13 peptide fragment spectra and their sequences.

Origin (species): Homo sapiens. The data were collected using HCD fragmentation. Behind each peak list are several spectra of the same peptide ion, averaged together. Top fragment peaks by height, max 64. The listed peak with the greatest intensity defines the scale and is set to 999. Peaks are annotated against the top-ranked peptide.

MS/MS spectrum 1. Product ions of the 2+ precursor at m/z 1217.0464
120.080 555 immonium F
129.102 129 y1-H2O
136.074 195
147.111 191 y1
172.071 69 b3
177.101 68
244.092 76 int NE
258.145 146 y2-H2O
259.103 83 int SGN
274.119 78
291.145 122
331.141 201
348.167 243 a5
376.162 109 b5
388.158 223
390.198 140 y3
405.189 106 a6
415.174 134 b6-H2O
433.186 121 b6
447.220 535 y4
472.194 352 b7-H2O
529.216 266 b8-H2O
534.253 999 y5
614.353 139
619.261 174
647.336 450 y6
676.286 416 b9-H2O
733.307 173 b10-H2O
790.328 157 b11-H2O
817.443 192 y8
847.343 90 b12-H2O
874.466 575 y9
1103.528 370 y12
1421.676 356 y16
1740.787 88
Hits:
* GGGFGGGGFGGGFGGGFGGDGGLLSGNEK	90%

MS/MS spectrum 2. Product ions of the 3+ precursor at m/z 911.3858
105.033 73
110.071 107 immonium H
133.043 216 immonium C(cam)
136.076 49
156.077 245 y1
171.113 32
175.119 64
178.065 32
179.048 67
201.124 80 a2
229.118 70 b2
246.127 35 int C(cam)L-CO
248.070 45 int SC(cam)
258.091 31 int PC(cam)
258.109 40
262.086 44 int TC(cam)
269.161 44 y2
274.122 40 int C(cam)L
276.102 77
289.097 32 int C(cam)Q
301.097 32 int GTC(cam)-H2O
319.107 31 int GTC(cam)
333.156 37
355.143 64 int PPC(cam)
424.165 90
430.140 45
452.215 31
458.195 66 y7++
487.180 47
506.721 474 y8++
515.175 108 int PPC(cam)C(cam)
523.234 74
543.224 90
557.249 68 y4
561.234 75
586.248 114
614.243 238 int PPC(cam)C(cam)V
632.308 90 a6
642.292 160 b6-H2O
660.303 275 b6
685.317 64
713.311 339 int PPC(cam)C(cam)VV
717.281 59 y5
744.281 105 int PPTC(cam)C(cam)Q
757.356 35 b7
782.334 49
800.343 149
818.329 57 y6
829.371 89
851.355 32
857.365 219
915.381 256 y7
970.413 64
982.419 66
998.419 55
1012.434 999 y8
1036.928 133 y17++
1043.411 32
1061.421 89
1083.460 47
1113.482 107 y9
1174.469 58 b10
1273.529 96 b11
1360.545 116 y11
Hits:
* VEGTC(cam)LPPC(cam)C(cam)VVSC(cam)TPPTC(cam)C(cam)QLH	99%

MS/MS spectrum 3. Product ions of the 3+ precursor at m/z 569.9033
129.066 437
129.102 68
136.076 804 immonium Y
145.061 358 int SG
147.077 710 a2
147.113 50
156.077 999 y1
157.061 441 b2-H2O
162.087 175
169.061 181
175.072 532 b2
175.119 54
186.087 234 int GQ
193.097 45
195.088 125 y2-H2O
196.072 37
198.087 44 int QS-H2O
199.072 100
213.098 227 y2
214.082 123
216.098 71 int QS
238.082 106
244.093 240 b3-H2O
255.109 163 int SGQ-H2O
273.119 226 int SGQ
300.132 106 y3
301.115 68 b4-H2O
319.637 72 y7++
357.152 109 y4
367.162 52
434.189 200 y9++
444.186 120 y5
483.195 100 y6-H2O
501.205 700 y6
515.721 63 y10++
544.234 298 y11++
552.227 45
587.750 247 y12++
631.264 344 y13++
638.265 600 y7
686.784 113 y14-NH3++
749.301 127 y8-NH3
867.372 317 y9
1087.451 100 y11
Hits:
* SSSGQSSGYTQHGSGSGH	99%

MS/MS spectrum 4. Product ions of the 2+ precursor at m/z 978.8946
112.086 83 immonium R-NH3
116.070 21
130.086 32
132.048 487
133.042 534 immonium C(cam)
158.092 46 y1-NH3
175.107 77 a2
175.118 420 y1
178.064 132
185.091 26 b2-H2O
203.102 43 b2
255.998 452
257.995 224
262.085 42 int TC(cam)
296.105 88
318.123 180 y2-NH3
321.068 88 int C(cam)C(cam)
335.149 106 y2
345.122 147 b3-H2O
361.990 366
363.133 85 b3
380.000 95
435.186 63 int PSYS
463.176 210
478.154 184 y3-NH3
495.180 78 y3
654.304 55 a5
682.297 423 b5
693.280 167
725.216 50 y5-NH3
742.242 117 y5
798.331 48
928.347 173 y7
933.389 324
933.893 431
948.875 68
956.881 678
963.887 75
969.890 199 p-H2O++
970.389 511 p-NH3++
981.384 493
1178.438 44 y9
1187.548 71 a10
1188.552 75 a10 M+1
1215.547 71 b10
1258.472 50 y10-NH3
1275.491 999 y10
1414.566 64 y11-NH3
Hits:
* TTC(cam)YRPSYSVSC(cam)C(cam)C(cam)R	99%

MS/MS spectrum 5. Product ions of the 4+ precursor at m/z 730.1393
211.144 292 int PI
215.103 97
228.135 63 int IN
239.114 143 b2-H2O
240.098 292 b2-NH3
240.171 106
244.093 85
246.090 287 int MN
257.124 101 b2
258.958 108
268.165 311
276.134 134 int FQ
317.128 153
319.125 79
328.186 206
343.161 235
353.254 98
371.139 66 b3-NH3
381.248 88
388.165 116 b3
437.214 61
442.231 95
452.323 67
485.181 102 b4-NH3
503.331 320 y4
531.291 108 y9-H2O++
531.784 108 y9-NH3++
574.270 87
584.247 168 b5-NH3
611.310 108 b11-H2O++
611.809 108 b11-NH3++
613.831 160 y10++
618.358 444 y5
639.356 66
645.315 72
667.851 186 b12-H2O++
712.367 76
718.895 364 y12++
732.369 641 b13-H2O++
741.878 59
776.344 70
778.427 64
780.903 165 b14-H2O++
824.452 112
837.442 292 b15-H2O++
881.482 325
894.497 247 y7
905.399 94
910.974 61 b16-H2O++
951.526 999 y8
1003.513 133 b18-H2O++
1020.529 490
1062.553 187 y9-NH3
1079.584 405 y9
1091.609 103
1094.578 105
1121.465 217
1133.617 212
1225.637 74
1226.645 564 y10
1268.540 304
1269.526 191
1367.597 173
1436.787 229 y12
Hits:
* QQMNVGTRPINLEPIFQGYIDSLKR	90%

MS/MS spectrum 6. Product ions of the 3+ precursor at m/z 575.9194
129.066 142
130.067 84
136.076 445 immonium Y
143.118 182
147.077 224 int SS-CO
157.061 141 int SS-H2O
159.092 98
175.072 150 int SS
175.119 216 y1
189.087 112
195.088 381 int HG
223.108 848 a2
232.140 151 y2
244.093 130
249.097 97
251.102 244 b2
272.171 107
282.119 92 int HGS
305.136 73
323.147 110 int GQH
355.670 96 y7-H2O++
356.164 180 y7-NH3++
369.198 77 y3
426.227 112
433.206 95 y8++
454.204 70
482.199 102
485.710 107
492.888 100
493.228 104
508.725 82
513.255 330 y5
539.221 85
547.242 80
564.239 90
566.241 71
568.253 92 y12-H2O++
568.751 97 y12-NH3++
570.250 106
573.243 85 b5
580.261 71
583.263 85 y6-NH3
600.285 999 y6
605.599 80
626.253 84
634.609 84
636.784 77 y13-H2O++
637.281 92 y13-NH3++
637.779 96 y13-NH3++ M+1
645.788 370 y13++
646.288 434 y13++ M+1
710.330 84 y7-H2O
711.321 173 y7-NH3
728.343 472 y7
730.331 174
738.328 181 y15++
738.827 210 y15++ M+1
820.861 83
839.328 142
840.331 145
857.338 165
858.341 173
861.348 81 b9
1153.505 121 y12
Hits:
* SYGQHGSGSHQSSGHGR	99%

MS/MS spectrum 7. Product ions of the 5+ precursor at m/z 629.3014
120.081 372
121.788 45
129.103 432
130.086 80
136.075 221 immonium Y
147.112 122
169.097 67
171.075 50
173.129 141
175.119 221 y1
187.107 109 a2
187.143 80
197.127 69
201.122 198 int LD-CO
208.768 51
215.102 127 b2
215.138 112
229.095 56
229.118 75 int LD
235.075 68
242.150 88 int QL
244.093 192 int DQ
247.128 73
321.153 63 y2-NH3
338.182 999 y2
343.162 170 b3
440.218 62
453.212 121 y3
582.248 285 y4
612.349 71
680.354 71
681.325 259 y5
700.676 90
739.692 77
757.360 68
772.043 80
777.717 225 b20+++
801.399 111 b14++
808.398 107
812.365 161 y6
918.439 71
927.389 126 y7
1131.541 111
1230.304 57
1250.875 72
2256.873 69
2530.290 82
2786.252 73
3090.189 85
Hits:
* VDQLKSDQSRLDSELKNMQDMVEDYR	90%

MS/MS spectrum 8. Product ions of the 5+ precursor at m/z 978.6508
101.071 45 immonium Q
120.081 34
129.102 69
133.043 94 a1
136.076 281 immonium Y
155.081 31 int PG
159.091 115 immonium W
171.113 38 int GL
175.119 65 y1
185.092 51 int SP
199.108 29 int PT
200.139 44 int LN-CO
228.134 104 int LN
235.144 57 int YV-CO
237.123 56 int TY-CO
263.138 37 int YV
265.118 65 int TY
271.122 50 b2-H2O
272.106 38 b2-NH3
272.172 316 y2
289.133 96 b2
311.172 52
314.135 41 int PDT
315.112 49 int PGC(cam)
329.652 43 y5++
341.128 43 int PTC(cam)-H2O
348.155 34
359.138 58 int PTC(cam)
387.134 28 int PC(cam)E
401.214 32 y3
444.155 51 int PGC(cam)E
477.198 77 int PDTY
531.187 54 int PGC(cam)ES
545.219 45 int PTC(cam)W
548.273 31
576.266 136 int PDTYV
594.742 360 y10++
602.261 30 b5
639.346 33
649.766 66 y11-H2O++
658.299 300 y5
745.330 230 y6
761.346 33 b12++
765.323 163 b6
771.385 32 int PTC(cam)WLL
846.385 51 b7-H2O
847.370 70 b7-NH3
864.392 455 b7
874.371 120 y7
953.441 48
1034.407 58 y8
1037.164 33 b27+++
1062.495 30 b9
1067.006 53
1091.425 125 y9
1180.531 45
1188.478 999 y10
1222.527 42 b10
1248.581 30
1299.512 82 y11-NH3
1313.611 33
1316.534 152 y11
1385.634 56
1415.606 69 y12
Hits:
* C(cam)KPDTYVPTC(cam)WLLNNC(cam)HPTPGLSGINLTTYVQPGC(cam)ESPC(cam)EPR	90%

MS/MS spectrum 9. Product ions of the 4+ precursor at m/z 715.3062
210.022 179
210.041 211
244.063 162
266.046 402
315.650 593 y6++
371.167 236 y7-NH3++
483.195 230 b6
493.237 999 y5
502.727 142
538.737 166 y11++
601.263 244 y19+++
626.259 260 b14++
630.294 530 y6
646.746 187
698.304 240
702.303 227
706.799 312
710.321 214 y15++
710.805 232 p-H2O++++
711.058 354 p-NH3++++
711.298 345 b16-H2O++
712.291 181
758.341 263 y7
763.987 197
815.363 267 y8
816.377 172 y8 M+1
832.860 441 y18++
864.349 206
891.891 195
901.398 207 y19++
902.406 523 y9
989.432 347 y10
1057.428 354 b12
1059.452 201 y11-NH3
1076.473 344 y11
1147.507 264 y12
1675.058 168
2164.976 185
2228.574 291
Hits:
* GSGSGHSSSQGQHGSTSGQASSSGQHGSSSR	90%

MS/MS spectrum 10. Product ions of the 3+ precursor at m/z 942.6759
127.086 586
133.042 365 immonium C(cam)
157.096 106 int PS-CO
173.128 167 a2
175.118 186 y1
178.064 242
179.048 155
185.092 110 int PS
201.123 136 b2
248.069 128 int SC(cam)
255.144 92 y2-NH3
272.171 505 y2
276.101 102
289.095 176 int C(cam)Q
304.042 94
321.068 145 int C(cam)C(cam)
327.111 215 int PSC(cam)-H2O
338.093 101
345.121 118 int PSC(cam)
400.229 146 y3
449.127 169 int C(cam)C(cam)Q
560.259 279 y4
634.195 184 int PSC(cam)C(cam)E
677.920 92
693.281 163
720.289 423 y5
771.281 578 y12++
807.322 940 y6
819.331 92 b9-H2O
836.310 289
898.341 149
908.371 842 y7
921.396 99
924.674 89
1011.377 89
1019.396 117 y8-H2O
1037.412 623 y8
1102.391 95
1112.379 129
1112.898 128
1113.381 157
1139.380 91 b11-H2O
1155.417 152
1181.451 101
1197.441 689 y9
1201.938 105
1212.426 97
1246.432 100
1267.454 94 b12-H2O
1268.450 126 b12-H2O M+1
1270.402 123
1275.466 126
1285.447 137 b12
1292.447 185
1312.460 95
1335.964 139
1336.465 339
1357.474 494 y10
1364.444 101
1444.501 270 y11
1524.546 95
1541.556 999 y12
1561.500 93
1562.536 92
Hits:
* SISGTC(cam)GSSC(cam)C(cam)QPSC(cam)C(cam)ETSC(cam)C(cam)QPR	99%

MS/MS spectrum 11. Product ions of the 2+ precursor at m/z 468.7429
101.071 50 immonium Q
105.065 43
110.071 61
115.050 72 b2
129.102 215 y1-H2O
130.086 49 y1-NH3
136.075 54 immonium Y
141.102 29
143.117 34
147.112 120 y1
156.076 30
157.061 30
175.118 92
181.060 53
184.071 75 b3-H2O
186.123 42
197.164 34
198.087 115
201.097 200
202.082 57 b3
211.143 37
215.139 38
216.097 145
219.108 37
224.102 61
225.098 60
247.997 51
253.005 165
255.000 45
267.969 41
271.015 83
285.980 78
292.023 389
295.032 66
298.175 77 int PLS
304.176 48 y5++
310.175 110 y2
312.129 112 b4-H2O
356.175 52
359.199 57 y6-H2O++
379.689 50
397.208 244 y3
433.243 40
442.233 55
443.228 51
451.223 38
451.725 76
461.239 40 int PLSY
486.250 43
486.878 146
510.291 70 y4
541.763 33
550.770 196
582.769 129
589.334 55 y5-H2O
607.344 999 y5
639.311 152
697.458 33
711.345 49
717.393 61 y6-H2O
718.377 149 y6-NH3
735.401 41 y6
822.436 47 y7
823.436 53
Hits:
* GGSQPLSYK	99%

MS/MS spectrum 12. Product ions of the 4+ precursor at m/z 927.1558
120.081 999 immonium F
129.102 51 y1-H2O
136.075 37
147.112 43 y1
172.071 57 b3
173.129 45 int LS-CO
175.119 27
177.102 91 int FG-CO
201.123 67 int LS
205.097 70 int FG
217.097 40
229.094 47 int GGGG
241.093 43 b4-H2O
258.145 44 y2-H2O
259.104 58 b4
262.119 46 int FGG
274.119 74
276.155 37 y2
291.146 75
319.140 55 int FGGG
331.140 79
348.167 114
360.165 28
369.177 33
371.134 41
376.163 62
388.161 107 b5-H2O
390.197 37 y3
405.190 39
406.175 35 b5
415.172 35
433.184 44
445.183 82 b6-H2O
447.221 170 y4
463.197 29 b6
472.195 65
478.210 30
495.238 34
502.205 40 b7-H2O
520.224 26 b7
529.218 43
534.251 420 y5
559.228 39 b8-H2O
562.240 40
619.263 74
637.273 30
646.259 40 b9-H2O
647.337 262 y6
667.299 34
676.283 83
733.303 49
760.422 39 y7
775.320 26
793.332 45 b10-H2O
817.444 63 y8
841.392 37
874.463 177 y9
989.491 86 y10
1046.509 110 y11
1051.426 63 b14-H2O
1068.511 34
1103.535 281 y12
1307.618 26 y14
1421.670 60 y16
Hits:
* GGGSFGGGSFGGGSFGGGGFGGGGFGGGFGGGFGGDGGLLSGNEK	90%

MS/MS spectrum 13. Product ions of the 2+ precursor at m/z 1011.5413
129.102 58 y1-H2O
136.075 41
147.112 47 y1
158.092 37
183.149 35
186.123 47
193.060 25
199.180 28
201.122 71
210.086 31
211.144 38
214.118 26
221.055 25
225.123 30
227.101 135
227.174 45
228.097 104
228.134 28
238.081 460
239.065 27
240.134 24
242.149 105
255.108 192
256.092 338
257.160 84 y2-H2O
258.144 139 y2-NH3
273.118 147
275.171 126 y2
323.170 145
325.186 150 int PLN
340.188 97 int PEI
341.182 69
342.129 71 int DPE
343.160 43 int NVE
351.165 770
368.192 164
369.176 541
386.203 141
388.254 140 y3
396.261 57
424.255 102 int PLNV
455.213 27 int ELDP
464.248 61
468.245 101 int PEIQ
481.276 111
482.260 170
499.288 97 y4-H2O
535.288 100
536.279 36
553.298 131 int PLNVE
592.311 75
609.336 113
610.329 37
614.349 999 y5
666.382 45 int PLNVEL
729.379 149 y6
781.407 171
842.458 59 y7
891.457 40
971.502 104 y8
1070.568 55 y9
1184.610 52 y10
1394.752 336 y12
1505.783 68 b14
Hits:
* NESLLAPLNVELDPEIQK	99%